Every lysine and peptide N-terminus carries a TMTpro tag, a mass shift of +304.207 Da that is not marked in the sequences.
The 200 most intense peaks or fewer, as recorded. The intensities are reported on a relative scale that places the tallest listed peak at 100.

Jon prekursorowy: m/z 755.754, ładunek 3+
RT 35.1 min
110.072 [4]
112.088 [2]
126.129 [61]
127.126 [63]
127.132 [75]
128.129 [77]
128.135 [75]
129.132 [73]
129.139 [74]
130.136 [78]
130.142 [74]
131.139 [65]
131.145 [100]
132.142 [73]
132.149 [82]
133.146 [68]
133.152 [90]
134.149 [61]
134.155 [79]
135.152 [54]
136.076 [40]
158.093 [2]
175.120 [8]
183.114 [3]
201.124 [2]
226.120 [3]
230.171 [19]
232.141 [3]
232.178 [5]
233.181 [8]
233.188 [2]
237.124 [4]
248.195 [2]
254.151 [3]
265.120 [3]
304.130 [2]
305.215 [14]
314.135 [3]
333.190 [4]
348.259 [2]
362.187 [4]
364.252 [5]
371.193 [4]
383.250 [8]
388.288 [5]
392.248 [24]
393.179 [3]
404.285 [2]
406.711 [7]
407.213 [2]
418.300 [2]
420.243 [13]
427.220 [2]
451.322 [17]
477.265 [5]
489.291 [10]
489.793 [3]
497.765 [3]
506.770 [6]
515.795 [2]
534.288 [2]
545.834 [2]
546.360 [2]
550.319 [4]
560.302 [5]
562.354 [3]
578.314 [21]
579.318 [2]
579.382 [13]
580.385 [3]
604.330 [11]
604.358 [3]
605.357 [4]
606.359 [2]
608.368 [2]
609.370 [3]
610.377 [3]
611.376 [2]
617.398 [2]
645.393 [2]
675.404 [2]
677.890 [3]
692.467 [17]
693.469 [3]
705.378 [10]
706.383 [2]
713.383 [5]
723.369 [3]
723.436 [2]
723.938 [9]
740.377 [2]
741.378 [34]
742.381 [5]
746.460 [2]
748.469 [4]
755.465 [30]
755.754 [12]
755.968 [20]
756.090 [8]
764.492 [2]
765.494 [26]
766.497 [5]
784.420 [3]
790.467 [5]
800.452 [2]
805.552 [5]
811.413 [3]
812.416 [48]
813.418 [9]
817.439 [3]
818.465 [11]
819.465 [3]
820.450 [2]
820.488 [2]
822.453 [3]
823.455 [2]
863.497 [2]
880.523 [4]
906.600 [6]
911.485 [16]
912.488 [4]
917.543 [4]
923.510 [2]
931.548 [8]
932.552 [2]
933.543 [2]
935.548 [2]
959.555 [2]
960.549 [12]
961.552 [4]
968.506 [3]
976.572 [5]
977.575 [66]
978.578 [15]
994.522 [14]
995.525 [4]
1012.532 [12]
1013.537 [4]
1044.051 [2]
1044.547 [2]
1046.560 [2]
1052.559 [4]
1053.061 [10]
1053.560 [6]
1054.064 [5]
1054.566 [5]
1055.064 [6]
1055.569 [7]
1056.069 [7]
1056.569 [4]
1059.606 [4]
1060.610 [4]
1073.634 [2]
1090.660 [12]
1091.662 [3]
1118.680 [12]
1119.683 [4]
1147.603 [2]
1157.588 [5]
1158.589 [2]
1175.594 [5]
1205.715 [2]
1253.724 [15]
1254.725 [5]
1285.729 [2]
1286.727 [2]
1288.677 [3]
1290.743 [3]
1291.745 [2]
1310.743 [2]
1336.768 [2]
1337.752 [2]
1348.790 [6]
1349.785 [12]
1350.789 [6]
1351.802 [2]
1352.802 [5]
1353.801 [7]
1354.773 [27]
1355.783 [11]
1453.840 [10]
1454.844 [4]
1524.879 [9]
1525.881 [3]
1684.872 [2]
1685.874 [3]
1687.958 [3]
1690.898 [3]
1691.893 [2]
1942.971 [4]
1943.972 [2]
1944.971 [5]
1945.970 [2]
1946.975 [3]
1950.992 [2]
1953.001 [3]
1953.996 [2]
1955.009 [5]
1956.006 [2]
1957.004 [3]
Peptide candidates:
- DGTYAVTYIPDKTGR	0.99
Modifications: only the fixed ones
Elemental formula: C89[13C]14H163N21[15N]4O31
Theoretical neutral mass: 2264.2298 Da
Protein: Filamin-B (Flnb, Q80X90)
Organism: Mus musculus
Measured neutral mass: 2264.240 Da
Order taken from the database: none
Peak identities: 112.088 [Imm-R-NH3]; 126.129 [tag reporter]; 127.126 [tag reporter]; 127.132 [tag reporter]; 128.129 [tag reporter]; 128.135 [tag reporter]; 129.132 [tag reporter]; 129.139 [tag reporter]; 130.136 [tag reporter]; 130.142 [tag reporter]; 131.139 [tag reporter]; 131.145 [tag reporter]; 132.142 [tag reporter]; 132.149 [tag reporter]; 133.146 [tag reporter]; 133.152 [tag reporter]; 134.149 [tag reporter]; 134.155 [tag reporter]; 135.152 [tag reporter]; 136.076 [Imm-Y]; 158.093 [y1-NH3]; 175.120 [y1]; 183.114 [int VT-H2O]; 201.124 [int VT]; 232.141 [y2]; 237.124 [int TY-CO]; 265.120 [int TY]; 305.215 [cleaved tag]; 333.190 [y3]; 383.250 [y4++]; 392.248 [a1]; 393.179 [int GTYA]; 420.243 [b1]; 477.265 [b2]; 489.291 [y6++]; 489.793 [y6++ iso1]; 545.834 [y7++]; 550.319 [a3]; 560.302 [b3-H2O]; 578.314 [b3]; 579.318 [b3 iso1]; 645.393 [int PDK]; 677.890 [y9++]; 713.383 [a4]; 723.369 [b4-H2O]; 741.378 [b4]; 742.381 [b4 iso1]; 748.469 [y4-NH3]; 755.754 [precursor+++]; 756.090 [precursor+++ iso1]; 765.494 [y4]; 766.497 [y4 iso1]; 784.420 [a5]; 812.416 [b5]; 813.418 [b5 iso1]; 863.497 [y5-NH3]; 880.523 [y5]; 911.485 [b6]; 912.488 [b6 iso1]; 923.510 [y14++]; 960.549 [y6-NH3]; 961.552 [y6-NH3 iso1]; 977.575 [y6]; 978.578 [y6 iso1]; 994.522 [b7-H2O]; 995.525 [b7-H2O iso1]; 1012.532 [b7]; 1013.537 [b7 iso1]; 1073.634 [y7-NH3]; 1090.660 [y7]; 1091.662 [y7 iso1]; 1147.603 [a8]; 1157.588 [b8-H2O]; 1158.589 [b8-H2O iso1]; 1175.594 [b8]; 1253.724 [y8]; 1254.725 [y8 iso1]; 1288.677 [b9]; 1336.768 [y9-H2O]; 1337.752 [y9-NH3]; 1354.773 [y9]; 1355.783 [y9 iso1]; 1453.840 [y10]; 1454.844 [y10 iso1]; 1524.879 [y11]; 1525.881 [y11 iso1]
Probable co-eluting peptide: SPDTILQK, charge 2, m/z 755.46; its peaks: 451.322 [y1]; 579.382 [y2]; 604.330 [b3]; 692.467 [y3]; 705.378 [b4]; 805.552 [y4]; 818.465 [b5]; 906.600 [y5]; 931.548 [b6]; 1059.606 [b7]; 1118.680 [y7]

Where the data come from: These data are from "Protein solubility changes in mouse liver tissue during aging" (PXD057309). Sample from Mus musculus. Conditions of this sample: run type: fraction series; material: liver; fraction: 48. Digestion was done with trypsin. Acquisition: HCD on Orbitrap Exploris 480.